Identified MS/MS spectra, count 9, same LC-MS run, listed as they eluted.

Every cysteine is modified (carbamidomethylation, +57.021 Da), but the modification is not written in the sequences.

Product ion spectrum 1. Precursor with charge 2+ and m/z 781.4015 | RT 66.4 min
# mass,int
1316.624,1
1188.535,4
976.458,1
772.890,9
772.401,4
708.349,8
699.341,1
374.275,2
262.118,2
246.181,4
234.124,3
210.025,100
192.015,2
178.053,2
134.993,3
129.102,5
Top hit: NFEDISRNPDKVK 0.90
Explained intensity: 29%; Source protein: Protein-glutamate methylesterase/protein-glutamine glutaminase of group 1 operon (cheB1, Q88EW5)
Fragment annotation: y1-H2O = 129.102, a2 = 234.124, y2 = 246.181, b2 = 262.118, y3 = 374.275, b12-H2O++ = 699.341, b12++ = 708.349, precursor-H2O++ = 772.401, precursor-NH3++ = 772.890, b8 = 976.458, b10 = 1188.535, b11 = 1316.624

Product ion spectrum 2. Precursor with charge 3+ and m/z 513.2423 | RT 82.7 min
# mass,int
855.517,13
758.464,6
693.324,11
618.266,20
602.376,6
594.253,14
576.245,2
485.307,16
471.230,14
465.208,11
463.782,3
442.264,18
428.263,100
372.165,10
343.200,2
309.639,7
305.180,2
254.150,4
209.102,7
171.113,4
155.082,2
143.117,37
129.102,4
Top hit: AHYVM[+15.9949]LNVECTGK 0.99
Explained intensity: 33%; Source protein: Small ribosomal subunit protein bS6 (rpsF, Q88DE8)
Fragment annotation: y1-H2O = 129.102, b2 = 209.102, y3 = 305.180, b5++ = 309.639, b3 = 372.165, y4 = 465.208, b4 = 471.230, y5-H2O = 576.245, y5 = 594.253, b5 = 618.266, y6 = 693.324

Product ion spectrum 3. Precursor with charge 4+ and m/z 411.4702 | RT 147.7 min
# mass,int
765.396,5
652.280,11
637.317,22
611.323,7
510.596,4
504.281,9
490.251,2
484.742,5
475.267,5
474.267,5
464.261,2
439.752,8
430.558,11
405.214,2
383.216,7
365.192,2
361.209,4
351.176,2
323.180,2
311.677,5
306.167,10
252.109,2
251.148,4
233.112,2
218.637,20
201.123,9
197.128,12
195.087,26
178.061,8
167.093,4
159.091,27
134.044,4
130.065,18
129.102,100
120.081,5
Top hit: LGHGVWDLKFEKVD 0.99
Explained intensity: 30%; Source protein: tRNA (guanine-N(7)-)-methyltransferase (trmB, Q88CS7)
Fragment annotation: F immonium = 120.081, y1 = 134.044, W immonium = 159.091, y2 = 233.112, internal GHG = 252.109, internal GHGV = 351.176, y3 = 361.209, b4 = 365.192, y6++ = 383.216, internal KFE = 405.214, y7++ = 439.752, b5 = 464.261, y4 = 490.251, internal DLKF = 504.281, y13+++ = 510.596, y5 = 637.317, y13++ = 765.396

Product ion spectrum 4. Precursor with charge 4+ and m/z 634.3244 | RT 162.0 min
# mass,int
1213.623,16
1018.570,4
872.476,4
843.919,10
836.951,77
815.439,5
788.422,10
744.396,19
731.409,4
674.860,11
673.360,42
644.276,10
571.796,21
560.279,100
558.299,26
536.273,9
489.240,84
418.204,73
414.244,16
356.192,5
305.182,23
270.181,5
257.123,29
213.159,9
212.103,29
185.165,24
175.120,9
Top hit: GAQVQCFAPNIAQMHVINHLTGK 0.90
Explained intensity: 30%; Source protein: Glyoxalase (elbB, Q88CG1)
Fragment annotation: b3 = 257.123, y3 = 305.182, b4 = 356.192, y15+++ = 558.299, b6 = 644.276, y12++ = 674.860, y13++ = 731.409, y14++ = 788.422, y15++ = 836.951, y16++ = 872.476, y9 = 1018.570

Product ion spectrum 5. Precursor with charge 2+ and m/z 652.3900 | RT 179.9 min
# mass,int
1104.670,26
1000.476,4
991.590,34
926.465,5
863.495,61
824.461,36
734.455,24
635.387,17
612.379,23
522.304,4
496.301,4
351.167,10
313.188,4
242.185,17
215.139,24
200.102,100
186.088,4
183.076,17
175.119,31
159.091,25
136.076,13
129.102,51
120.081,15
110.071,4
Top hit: AQLKEVLSFLR 0.99
Explained intensity: 64%; Source protein: NADH-quinone oxidoreductase subunit C/D (nuoC, Q88FH5)
Fragment annotation: F immonium = 120.081, y1 = 175.119, b2-NH3 = 183.076, b2 = 200.102, internal LK = 242.185, b3 = 313.188, y8++ = 496.301, y4 = 522.304, y5 = 635.387, y6 = 734.455, y7 = 863.495, y8 = 991.590, y9 = 1104.670

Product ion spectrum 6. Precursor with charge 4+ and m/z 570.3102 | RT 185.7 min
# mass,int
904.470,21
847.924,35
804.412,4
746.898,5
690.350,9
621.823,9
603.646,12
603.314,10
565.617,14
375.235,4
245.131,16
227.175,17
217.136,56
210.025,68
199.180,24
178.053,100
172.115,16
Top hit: MILLISDLHLQEERPDISR 0.90
Explained intensity: 56%; Source protein: UDP-2,3-diacylglucosamine hydrolase (lpxH, Q88IU7)
Fragment annotation: internal IL-CO = 199.180, a2 = 217.136, internal IL = 227.175, b2 = 245.131, y3 = 375.235, y14+++ = 565.617, y15+++ = 603.314, y15+++ isotope = 603.646, y10++ = 621.823, y11++ = 690.350, y12++ = 746.898, y13++ = 804.412, y14++ = 847.924, y15++ = 904.470

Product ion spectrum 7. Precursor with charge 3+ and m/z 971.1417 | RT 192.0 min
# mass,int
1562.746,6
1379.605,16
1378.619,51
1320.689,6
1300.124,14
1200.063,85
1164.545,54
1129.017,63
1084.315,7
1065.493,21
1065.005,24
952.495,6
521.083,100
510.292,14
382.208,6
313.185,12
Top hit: LAQSLAAGASFGQFAIHEDDSVADYSLK 0.90
Explained intensity: 68%; Source protein: Transcriptional regulator, RpiR family (PP_5350, Q88C33)
Fragment annotation: b3 = 313.185, b4-H2O = 382.208, y4 = 510.292, y19++ = 1065.005, y21++ = 1129.017, y22++ = 1164.545, y23++ = 1200.063, y25++ = 1300.124, y12 = 1378.619, y14 = 1562.746

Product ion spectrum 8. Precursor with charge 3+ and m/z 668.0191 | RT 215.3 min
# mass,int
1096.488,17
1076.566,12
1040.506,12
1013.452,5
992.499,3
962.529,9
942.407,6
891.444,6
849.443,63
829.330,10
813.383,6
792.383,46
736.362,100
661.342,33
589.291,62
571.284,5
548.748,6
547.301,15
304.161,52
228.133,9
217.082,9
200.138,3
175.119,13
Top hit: GASGQAVQNLNILFGLDER 0.99
Explained intensity: 69%; Source protein: N-acetyl-gamma-glutamyl-phosphate reductase 1 (argC1, Q88QQ6)
Fragment annotation: y1 = 175.119, internal VQ-CO = 200.138, internal VQ = 228.133, y2 = 304.161, b7 = 571.284, y5 = 589.291, y6 = 736.362, b9 = 813.383, y7 = 849.443, y8 = 962.529, b11 = 1040.506, y9 = 1076.566
Another precursor seems to contribute: VTGDHMGMLATVMNGLAMR, charge 3, m/z 668.99; its peaks: y5 = 547.301, y6 = 661.342, y7 = 792.383, b8 = 829.330, y9 = 992.499, b10 = 1013.452

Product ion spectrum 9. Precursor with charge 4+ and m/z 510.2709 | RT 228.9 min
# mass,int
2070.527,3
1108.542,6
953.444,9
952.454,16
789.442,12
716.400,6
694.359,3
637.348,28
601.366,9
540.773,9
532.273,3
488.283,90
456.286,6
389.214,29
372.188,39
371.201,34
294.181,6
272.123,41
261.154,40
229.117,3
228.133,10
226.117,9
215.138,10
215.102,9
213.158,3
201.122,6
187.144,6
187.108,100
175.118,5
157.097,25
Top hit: GVDVLEMHNLLTDIVQNK 0.90
Explained intensity: 81%; Source protein: Arginine deiminase (arcA, Q88P52)
Fragment annotation: b2 = 157.097, internal VD-CO = 187.108, internal LT-CO = 187.144, internal DI-CO = 201.122, internal VL = 213.158, internal VD = 215.102, internal LT = 215.138, internal NL = 228.133, internal DI = 229.117, y2 = 261.154, b3 = 272.123, y3-H2O = 371.201, y3-NH3 = 372.188, y3 = 389.214, y4 = 488.283, y5 = 601.366, y6 = 716.400, b10 = 1108.542

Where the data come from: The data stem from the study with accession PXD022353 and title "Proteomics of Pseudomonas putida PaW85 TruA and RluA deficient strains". Species sampled: Pseudomonas putida KT2440. Sample details: strain: PaW85 (KT2440 isogenic); material: whole cells; genotype: wild type; medium: M9 glucose + casamino acids; time: mid-log phase. Proteolysis was carried out with trypsin. Which instrument? LTQ Orbitrap XL.